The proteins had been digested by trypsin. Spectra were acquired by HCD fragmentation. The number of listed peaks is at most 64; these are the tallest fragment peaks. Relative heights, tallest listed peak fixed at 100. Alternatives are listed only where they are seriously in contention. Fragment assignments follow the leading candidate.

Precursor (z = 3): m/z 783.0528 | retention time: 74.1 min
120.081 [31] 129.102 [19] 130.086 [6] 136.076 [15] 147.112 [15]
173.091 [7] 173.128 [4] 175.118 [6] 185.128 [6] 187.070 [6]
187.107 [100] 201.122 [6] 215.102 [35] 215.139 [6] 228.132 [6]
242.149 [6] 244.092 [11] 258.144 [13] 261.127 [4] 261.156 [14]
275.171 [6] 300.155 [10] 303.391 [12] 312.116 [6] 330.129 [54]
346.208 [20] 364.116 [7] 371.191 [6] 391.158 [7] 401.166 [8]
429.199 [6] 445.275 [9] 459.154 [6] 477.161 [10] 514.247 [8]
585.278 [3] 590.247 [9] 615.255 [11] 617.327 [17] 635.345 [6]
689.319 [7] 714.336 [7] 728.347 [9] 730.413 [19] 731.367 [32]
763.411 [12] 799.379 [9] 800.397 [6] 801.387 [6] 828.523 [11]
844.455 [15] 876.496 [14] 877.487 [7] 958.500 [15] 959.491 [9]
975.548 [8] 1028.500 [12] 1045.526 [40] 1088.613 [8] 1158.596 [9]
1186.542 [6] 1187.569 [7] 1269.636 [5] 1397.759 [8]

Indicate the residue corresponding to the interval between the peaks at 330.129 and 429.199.
The separation is 99.070, consistent with valine (V) at residue mass 99.068.

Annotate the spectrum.
| m/z | ion |
|---|---|
| 120.081 | immonium F |
| 129.102 | y1-H2O+ |
| 130.086 | y1-NH3+ |
| 147.112 | y1+ |
| 173.128 | internal LS-CO |
| 185.128 | internal AL |
| 187.070 | internal DA |
| 187.107 | a2+ |
| 201.122 | internal LS |
| 215.102 | b2+ |
| 228.132 | internal NL |
| 242.149 | internal QL |
| 244.092 | internal DQ |
| 258.144 | y2-NH3+ |
| 275.171 | y2+ |
| 300.155 | internal DAL |
| 312.116 | b3-H2O+ |
| 330.129 | b3+ |
| 346.208 | y3+ |
| 371.191 | internal DALA |
| 391.158 | internal FDQ |
| 401.166 | internal DVDA |
| 429.199 | b4+ |
| 445.275 | y4+ |
| 615.255 | b6+ |
| 617.327 | y6+ |
| 714.336 | y7-NH3+ |
| 728.347 | b7+ |
| 731.367 | y7+ |
| 799.379 | b8+ |
| 844.455 | y8+ |
| 958.500 | y9+ |
| 1028.500 | y10-NH3+ |
| 1045.526 | y10+ |
| 1158.596 | y11+ |
| 1269.636 | y12-NH3+ |

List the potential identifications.
DVDVDALAFDQLSNLNGDVAQK (99%)

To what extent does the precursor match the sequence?
Calc. m/z 783.0519, error +1.1 ppm.

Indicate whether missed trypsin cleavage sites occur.
Zero.

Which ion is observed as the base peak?
The peak at m/z 187.107 belongs to a2+, i.e. the first 2 residues (DV), charge 1+, minus CO.

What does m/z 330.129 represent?
m/z 330.129 is assigned as b3+, that is, the first 3 residues (DVD), charge 1+.